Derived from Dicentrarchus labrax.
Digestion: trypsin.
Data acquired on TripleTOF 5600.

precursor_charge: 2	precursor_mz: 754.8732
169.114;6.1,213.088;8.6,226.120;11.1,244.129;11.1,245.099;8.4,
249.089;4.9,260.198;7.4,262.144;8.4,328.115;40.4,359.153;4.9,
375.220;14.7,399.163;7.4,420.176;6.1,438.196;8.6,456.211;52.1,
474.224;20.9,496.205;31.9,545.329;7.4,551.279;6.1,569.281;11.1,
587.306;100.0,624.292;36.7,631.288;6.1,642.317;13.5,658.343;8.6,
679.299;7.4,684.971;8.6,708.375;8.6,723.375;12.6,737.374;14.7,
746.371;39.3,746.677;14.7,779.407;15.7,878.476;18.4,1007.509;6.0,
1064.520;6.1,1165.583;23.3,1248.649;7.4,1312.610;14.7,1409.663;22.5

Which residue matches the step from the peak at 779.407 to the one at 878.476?
With a residue mass of 99.068, valine (V) matches the gap of 99.069.

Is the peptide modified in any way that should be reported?
Yes, namely oxidation on M3.

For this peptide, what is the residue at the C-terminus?
That is lysine (K).

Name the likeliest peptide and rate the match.
VPM(+15.99)TGEVAYAAANAK [very high]

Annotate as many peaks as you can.
708.375 (y7+), 779.407 (y8+), 878.476 (y9+), 1007.509 (y10+), 1064.520 (y11+), 1165.583 (y12+), 1312.610 (y13+), 1409.663 (y14+), 631.288 (b6+), 746.371 (p-NH3++)

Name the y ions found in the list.
y7, y8, y9, y10, y11, y12, y13 and y14.

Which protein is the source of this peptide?
Titin (A0A8P4FY84), residues 4545 to 4559.

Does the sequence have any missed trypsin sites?
No site was missed.